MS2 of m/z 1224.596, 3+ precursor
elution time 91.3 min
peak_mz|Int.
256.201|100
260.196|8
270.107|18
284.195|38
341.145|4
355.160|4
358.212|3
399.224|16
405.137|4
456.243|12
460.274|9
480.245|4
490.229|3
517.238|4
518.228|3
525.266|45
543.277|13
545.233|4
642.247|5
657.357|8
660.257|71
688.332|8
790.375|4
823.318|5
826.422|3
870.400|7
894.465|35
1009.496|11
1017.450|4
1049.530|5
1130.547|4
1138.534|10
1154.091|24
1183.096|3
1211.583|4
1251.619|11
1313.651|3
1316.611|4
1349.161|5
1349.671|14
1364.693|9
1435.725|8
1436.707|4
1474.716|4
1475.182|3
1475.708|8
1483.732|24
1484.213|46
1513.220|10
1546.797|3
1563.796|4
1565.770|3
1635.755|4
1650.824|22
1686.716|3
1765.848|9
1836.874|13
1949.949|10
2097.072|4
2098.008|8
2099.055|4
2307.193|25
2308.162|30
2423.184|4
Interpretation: (+57.02)-LLDGSYPGDAGFDPLFLADSQALLEDYRDAEIK [0.75]
Identified fragments:
  256.201 a2
  525.266 b5-H2O
  284.195 b2
  894.465 y7
  2307.193 y20
  1154.091 y20++
  1483.732 y27++
  1650.824 y14
  270.107 int. PGD
  399.224 b3
  1349.671 y24++ isotope
  1836.874 y16
  543.277 b5
  456.243 b4
  1009.496 y8
  1251.619 y10
  1949.949 y17
  1138.534 y9
  1364.693 y11
  1765.848 y15
  460.274 y4
  1435.725 y12
  260.196 y2
  688.332 b6-H2O
  657.357 int. PLFLAD
  1349.161 y24++
  2097.072 y18
  341.145 int. PGDA
  545.233 int. PGDAGF
  1563.796 y13
  1474.716 y27-H2O++
  1313.651 y23++
  1475.182 y27-NH3++
  358.212 int. PLF

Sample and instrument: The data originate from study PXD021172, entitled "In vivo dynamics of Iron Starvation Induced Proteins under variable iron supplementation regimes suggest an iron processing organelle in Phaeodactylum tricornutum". Sample organism: Phaeodactylum tricornutum. Conditions of this sample: material: cells. Enzyme: trypsin. The mass spectrometer was Q Exactive Plus.